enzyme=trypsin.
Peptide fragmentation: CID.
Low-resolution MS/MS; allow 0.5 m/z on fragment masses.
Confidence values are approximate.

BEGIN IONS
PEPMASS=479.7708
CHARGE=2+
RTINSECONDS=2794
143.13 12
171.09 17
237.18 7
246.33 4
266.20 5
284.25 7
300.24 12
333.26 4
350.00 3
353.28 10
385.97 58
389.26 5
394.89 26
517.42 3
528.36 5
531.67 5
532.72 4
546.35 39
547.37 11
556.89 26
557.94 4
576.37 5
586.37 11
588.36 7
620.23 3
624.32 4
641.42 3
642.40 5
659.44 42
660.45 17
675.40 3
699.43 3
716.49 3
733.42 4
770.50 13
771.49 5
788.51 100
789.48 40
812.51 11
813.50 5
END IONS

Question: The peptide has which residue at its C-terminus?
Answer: It is lysine (K).

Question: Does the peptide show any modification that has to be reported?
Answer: No.

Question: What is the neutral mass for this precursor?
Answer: Evaluating 2 × (m/z − 1.00728) gives 957.527 Da.

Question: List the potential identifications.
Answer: AVELYVHK [high, 99%]

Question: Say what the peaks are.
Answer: 284.25 = y2; 546.35 = y4; 659.44 = y5; 788.51 = y6; 394.89 = y6++; 171.09 = b2; 300.24 = b3; 576.37 = b5; 675.40 = b6; 812.51 = b7; 266.20 = y2-H2O; 528.36 = y4-H2O; 641.42 = y5-H2O; 642.40 = y5-NH3; 770.50 = y6-H2O; 385.97 = y6-H2O++; 143.13 = a2; 547.37 = y4 isotope; 660.45 = y5 isotope; 789.48 = y6 isotope; 813.50 = b7 isotope

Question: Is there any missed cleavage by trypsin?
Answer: None were missed.

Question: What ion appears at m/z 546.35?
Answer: What appears at m/z 546.35 is y4, namely the last 4 residues (YVHK), charge 1+.

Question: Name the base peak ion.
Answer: That's y6 at m/z 788.51, in other words the last 6 residues (ELYVHK), charge 1+.